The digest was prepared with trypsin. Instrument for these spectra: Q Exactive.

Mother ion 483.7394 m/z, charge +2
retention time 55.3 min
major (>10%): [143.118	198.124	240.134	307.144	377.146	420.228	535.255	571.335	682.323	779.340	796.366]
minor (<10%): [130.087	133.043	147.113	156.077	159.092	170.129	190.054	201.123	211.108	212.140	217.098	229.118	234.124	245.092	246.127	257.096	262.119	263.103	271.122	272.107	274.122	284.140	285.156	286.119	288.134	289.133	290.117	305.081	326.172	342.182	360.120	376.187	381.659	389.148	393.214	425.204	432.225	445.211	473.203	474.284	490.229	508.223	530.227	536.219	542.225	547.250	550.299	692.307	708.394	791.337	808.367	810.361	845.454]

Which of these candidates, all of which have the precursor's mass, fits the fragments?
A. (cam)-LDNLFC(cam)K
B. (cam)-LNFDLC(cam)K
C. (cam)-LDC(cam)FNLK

Answer B: (cam)-LNFDLC(cam)K. A count of matched b and y ions gives 3 for A, 9 for B and 2 for C.

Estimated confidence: 90%
Peak labels: 147.113: y1 +K, 307.144: y2 +C(cam), 420.228: y3 +L, 535.255: y4 +D, 682.323: y5 +F, 796.366: y6 +N, 285.156: b2 +(cam)-LN, 432.225: b3 +F, 547.250: b4 +D, 130.087: y1-NH3, 289.133: y2-H2O, 290.117: y2-NH3, 779.340: y6-NH3, 530.227: b4-NH3, 143.118: a1, 201.123: internal DL-CO, 229.118: internal DL, 234.124: internal NF-CO, 246.127: internal LC(cam)-CO, 262.119: internal NF, 263.103: internal FD, 274.122: internal LC(cam), 376.187: internal FDL, 377.146: internal NFD, 389.148: internal DLC(cam), 490.229: internal NFDL, 536.219: internal FDLC(cam), 133.043: imm(C(cam))